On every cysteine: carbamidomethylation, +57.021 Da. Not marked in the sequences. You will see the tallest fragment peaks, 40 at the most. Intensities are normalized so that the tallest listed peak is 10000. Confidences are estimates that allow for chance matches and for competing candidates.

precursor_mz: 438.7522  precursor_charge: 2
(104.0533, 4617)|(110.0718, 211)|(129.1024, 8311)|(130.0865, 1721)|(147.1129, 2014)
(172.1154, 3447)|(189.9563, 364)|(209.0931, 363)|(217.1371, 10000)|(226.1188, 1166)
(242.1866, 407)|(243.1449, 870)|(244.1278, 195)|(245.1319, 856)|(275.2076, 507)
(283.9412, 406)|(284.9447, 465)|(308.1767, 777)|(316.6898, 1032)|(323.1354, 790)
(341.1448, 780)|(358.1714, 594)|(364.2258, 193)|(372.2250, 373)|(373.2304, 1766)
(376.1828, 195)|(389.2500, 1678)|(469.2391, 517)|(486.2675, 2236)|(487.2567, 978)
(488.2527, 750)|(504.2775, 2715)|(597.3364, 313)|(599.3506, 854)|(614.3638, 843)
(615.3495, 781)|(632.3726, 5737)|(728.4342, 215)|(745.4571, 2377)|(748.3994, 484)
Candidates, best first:
- MLKDNKK: 99%
Theoretical neutral mass: 875.4899 Da; Explained intensity: 82%; Backbone bonds with an ion: 6 of 6; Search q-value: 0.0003; Observed mass: 875.490 Da; Order not fixed by the main ion series: none
Identified fragments: y1 (147.1129); y2 (275.2076); y3 (389.2500); y4 (504.2775); y5 (632.3726); y5²⁺ (316.6898); y6 (745.4571); b2 (245.1319); b3 (373.2304); b4 (488.2527); y1-H2O (129.1024); y1-NH3 (130.0865); y3-NH3 (372.2250); y4-H2O (486.2675); y4-NH3²⁺ (244.1278); y5-H2O (614.3638); y5-NH3 (615.3495); y5-NH3²⁺ (308.1767); y6-NH3 (728.4342); y6-H2O²⁺ (364.2258); a2 (217.1371); int LK (242.1866); int NK (243.1449); int KDN (358.1714); immonium M (104.0533)

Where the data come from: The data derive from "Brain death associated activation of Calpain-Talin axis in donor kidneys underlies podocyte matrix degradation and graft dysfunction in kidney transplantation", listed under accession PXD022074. Source species: Homo sapiens. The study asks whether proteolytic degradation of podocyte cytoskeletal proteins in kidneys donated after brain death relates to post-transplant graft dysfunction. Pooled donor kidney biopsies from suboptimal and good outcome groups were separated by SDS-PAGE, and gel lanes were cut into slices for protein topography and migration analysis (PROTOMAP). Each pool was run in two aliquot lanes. Experimental condition: run type: fraction series; material: kidney cortex biopsy, pooled; fraction: gel slice 10. Enzyme used for proteolysis: trypsin. Acquisition was done on Q Exactive HF.